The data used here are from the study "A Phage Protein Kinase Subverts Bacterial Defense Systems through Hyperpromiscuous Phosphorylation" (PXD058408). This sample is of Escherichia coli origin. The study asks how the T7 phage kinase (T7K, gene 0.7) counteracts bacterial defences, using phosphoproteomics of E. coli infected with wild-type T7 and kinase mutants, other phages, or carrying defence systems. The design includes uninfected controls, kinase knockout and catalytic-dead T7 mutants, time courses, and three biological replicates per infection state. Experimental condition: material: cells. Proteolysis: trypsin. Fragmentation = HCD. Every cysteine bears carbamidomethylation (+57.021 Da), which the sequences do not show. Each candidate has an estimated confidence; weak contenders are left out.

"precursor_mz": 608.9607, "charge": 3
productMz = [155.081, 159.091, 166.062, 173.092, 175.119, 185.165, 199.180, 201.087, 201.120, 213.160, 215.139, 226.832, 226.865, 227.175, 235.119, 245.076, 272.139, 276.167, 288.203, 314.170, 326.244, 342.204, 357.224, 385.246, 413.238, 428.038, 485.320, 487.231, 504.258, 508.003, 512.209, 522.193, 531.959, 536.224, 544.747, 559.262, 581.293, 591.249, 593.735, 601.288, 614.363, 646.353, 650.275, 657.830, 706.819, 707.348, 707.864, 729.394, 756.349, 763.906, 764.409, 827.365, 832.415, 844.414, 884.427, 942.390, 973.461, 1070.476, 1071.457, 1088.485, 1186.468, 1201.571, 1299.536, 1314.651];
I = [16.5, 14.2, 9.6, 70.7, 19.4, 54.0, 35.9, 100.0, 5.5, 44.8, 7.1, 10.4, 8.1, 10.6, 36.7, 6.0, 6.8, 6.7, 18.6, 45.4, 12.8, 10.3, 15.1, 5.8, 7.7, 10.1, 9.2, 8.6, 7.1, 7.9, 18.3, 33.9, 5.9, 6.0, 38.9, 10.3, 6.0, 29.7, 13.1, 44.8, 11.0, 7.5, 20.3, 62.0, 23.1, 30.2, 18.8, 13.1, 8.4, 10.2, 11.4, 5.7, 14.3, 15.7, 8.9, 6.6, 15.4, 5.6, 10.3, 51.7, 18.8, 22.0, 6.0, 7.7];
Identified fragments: 175.119 -> y1 +R, 646.353 -> y5, 832.415 -> y7 +GE, 173.092 -> b3(2+) +TDK, 159.091 -> W immonium
Candidate: TDKDSLFWGEQTIER
Estimated probability: 0.90
Mass error: -4.8 ppm; Matched intensity: 10%; Bonds covered: 4 of 14; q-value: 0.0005; Taxon: Escherichia coli